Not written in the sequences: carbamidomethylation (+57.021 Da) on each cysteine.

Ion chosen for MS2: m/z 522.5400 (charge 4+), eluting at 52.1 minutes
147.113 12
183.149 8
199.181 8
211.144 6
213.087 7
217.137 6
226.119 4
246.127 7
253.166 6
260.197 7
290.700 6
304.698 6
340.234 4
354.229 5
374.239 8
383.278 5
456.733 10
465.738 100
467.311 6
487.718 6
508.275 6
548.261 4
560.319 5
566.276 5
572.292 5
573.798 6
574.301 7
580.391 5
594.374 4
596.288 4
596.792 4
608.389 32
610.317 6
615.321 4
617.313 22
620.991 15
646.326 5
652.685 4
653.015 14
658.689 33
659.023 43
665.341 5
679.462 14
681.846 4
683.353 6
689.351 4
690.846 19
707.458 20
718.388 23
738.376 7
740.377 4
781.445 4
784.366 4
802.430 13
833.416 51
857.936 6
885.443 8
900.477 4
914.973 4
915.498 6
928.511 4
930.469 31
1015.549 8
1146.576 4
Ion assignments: 147.113 is y1+, 199.181 is a2+, 260.197 is y2+, 304.698 is b5++, 354.229 is b6++, 374.239 is y3+, 383.278 is b3+, 508.275 is y8++, 573.798 is y9++, 574.301 is y9++ iso1, 580.391 is a5+, 608.389 is b5+, 617.313 is y10++, 620.991 is y15+++, 658.689 is y16+++, 659.023 is y16+++ iso1, 679.462 is a6+, 681.846 is y11-H2O++, 690.846 is y11++, 707.458 is b6+, 740.377 is y12++, 781.445 is y6+, 928.511 is y7+, 1015.549 is y8+, 1146.576 is y9+
Peptide: ILRPQVFSMSFNRHNLK (almost certain, 99%)
Molecular formula: C94H151N29O23S
Theoretical neutral mass: 2086.1258 Da
Bonds covered: 13 of 16
Neutral mass: 2086.131 Da
Residues whose order the peaks leave open: P4-Q5, N12-H14
Another precursor seems to contribute: LPDGTWNLK/2 at m/z 522.28, with 211.144 is b2+, 560.319 is y4+, 718.388 is y6+, 784.366 is b7+, 833.416 is y7+, 930.469 is y8+

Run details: The material is from Homo sapiens. The sample was digested using trypsin. Fragmentation type: HCD.